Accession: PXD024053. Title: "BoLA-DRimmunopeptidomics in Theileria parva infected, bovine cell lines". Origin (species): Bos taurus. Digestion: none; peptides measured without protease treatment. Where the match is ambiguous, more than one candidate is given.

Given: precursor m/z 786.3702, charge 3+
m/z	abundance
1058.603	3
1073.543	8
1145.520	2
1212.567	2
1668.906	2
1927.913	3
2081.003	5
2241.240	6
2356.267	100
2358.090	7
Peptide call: DGAWGAFRHFPLEQDKPEEQ
Estimated confidence: 60%
Could also be: none in contention
Peak identities:
b10	1145.520
y10	1212.567
y16	1927.913